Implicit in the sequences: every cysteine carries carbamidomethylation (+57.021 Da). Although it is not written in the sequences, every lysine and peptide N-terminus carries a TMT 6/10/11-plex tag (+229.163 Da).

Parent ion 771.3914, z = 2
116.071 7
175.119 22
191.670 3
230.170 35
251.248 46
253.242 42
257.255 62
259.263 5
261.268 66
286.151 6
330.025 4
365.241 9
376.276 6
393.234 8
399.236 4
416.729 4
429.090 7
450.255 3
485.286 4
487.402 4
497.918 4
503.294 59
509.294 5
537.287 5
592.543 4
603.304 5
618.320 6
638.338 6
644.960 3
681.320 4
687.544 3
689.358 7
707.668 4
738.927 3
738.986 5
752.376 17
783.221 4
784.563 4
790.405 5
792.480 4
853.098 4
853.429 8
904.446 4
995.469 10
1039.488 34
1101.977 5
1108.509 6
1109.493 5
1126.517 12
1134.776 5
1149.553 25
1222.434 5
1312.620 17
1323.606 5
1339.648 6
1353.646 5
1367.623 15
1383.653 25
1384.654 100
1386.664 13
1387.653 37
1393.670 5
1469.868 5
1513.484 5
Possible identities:
  YGSTNTADSLQR 0.99
Molecular formula: C61[13C]4H105N18[15N]O24 | Calculated mass: 1540.7684 Da | Error: -0.1 ppm | Backbone bonds with an ion: 10 of 11 | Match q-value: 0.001 | Source protein: Collagen, type VI, alpha (MGAL_10B022863, A0A8B6H779) | Protein positions: 2574-2585
Fragment assignments: y(1) = 175.119 | y(4) = 503.294 | y(5) = 618.320 | y(6) = 689.358 | y(7) = 790.405 | y(8) = 904.446 | y(11) = 1149.553 | b(1) = 393.234 | b(2) = 450.255 | b(3) = 537.287 | b(4) = 638.338 | b(5) = 752.376 | b(6) = 853.429 | b(8) = 1039.488 | b(9) = 1126.517 | y(2)-NH3 = 286.151 | y(3)-NH3 = 399.236 | y(4)-H2O = 485.286 | b(9)-H2O = 1108.509 | b(9)-NH3 = 1109.493 | a(1) = 365.241 | a(3) = 509.294 | whole tag = 230.170

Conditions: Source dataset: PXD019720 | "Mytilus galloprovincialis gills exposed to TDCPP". Species sampled: Mytilus galloprovincialis. The sample: run type: fraction series; material: gills; mixed conditions: control, solvent control (acetone) and TDCPP 10 µg/L at 7 and 28 days; extract: high pH reversed-phase peptide fraction; fraction: fraction 2. Protease used: trypsin. MS used: LTQ Orbitrap Elite.